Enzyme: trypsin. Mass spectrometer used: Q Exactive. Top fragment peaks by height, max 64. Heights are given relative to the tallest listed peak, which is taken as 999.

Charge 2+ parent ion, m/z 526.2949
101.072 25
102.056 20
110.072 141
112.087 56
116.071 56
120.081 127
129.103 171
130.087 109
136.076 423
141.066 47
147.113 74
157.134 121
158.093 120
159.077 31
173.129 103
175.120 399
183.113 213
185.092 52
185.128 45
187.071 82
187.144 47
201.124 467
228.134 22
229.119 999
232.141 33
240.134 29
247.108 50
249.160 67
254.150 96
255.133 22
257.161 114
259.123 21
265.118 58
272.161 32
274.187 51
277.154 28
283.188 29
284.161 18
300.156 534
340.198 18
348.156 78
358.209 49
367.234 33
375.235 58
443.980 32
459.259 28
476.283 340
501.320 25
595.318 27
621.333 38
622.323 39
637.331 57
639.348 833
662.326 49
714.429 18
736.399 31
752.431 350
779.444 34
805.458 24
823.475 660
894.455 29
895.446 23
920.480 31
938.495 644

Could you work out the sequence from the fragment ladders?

The uncharged mass of the precursor at m/z 526.2949 (2+) is 1050.575 Da.

y-ion series, C-terminus onward, starting at 19.018 (water plus a proton):
y1 175.120: +156.102 = R
y2 274.187: +99.067 = V
y3 375.235: +101.048 = T
y4 476.283: +101.048 = T
y5 639.348: +163.065 = Y
y6 752.431: +113.083 = L/I
y7 823.475: +71.044 = A
y8 938.495: +115.020 = D
Last y ion to whole peptide (MH+): 113.09 = L/I

Series: b; read from: N-terminus; start: a proton (1.007):
b2 229.119: +228.112 = a mass that would fit D + L/I, or E + V, or M + P
b3 300.156: +71.037 = A

Match = IDALYTTVR, mass (calc.) = 1050.571 Da. These steps cannot tell L from I.

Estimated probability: 99%
Ions assigned: 229.119 b2; 639.348 y5; 823.475 y7; 938.495 y8; 300.156 b3; 201.124 a2; 136.076 immonium Y; 175.120 y1; 752.431 y6; 476.283 y4; 157.134 int. AL-CO; 158.093 y1-NH3; 257.161 y2-NH3; 187.071 int. DA; 249.160 int. LY-CO; 375.235 y3; 265.118 int. YT; 112.087 immonium R-NH3; 274.187 y2; 247.108 int. YT-H2O; 358.209 y3-NH3; 185.128 int. AL; 622.323 y5-NH3; 621.333 y5-H2O; 272.161 a3; 920.480 y8-H2O; 159.077 int. DA-CO; 459.259 y4-NH3; 277.154 int. LY; 805.458 y7-H2O